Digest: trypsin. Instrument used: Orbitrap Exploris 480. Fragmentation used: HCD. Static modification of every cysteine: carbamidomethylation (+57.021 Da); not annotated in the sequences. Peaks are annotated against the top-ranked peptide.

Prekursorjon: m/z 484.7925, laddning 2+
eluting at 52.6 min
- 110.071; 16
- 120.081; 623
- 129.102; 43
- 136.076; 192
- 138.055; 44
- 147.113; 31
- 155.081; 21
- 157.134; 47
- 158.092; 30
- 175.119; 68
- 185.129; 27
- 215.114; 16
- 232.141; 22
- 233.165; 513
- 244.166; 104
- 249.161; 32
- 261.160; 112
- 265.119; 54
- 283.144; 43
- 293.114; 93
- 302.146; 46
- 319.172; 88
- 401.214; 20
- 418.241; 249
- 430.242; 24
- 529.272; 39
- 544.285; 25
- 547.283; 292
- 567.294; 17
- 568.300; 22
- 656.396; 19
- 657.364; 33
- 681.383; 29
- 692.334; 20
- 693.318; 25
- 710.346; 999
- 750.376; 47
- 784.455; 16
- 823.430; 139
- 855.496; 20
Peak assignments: 129.102 y1-H2O+, 147.113 y1+, 157.134 a2+, 185.129 b2+, 244.166 y2+, 656.396 y6+, 784.455 y7+, 855.496 y8+
Putative peptide: LAQELGIPK
Estimated probability: 90%
Elemental formula: C44H77N11O13; Bonds covered: 5 of 8; Neutral mass: 967.570 Da; Order not shown by the fragments: E4-I7